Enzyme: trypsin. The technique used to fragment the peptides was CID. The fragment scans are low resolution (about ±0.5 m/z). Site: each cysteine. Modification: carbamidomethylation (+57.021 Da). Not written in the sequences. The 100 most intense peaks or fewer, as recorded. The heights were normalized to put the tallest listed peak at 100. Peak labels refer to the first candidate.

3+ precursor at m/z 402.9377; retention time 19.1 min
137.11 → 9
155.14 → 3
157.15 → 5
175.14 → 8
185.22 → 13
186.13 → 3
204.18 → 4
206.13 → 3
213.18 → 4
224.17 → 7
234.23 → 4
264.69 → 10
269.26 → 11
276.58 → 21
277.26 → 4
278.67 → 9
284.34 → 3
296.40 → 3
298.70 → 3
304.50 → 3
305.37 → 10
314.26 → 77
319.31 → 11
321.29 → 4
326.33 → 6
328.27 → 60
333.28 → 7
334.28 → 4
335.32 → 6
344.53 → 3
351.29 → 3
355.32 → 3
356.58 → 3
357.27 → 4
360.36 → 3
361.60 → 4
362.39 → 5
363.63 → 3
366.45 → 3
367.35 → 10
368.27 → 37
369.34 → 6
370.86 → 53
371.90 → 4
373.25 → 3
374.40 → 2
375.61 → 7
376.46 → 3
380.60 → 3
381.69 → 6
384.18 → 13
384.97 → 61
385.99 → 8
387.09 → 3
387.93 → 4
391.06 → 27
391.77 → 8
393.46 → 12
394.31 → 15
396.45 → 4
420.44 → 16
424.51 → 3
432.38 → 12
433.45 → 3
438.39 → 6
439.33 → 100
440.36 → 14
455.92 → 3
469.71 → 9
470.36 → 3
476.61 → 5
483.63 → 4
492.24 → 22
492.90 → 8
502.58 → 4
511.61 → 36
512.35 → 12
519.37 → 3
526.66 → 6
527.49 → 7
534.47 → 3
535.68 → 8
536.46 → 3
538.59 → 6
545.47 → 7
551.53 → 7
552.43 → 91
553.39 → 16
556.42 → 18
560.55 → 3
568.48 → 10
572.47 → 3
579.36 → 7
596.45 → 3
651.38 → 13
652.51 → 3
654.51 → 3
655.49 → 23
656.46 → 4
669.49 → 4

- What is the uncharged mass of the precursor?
  (m/z − 1.00728) × 3 = 1205.791 Da.

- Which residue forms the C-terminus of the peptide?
  K (lysine).

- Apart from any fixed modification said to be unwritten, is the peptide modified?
  Yes, the peptide carries a heavy SILAC label on K2, a heavy SILAC label on K3 and a heavy SILAC label on K11.

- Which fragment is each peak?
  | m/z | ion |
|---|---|
| 155.14 | y(1) +K(+8.01) |
| 269.26 | y(2) +N |
| 368.27 | y(3) +V |
| 439.33 | y(4) +A |
| 552.43 | y(5) +L |
| 276.58 | y(5)(2+) |
| 651.38 | y(6) +V |
| 492.24 | y(9)(2+) +K(+8.01)PV |
| 224.17 | b(2) +SK(+8.01) |
| 360.36 | b(3) +K(+8.01) |
| 556.42 | b(5) +PV |
| 278.67 | b(5)(2+) |
| 655.49 | b(6) +V |
| 328.27 | b(6)(2+) |
| 384.97 | b(7)(2+) +L |
| 420.44 | b(8)(2+) +A |
| 469.71 | b(9)(2+) +V |
| 137.11 | y(1)-H2O |
| 319.31 | b(6)-H2O(2+) |
| 369.34 | y(3) isotope |
| 553.39 | y(5) isotope |
| 652.51 | y(6) isotope |
| 656.46 | b(6) isotope |

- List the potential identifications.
  - SK(+8.01)K(+8.01)PVVLAVNK(+8.01), probability 0.99